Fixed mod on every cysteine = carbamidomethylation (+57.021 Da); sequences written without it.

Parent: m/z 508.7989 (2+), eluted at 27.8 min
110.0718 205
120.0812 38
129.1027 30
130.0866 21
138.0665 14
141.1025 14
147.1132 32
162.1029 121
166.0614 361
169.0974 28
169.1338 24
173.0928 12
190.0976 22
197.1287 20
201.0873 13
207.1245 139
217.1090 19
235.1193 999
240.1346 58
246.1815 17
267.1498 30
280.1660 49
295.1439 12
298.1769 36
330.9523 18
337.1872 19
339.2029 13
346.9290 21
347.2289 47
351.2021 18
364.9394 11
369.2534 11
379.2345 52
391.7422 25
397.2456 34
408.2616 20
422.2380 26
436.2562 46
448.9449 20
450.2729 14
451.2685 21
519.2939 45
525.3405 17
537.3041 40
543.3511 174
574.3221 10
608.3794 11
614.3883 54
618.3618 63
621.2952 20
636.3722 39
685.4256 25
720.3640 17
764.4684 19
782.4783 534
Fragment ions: 110.0718 Imm-H, 129.1027 y1-H2O, 130.0866 y1-NH3, 141.1025 internal-PA-CO, 147.1132 y1, 169.0974 internal-PA, 169.1338 internal-PV-CO, 197.1287 internal-PV, 207.1245 a2, 217.1090 b2-H2O, 235.1193 b2, 240.1346 internal-PAA, 246.1815 y2, 280.1660 internal-PVT-H2O, 298.1769 internal-PVT, 337.1872 internal-PAAP, 339.2029 internal-AAPV, 347.2289 y3, 391.7422 y8++, 397.2456 internal-PVTV, 436.2562 internal-PAAPV, 451.2685 y9-H2O++, 525.3405 y5-H2O, 537.3041 internal-PAAPVT, 543.3511 y5, 614.3883 y6, 685.4256 y7, 764.4684 y8-H2O, 782.4783 y8
Hits:
  PHPAAPVTVK (99%)
PTMs: none
Monoisotopic mass: 1015.5815 Da
Precursor mass error: +1.8 ppm
Intensity explained: 73%
Cleavages seen: 7 of 9
Source protein: DNA polymerase epsilon catalytic subunit A (POLE, Q07864)
Residues: 1221-1230
Organism: Homo sapiens
Neutral mass: 1015.583 Da

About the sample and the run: The sample was prepared from Homo sapiens. Fragmentation method: HCD.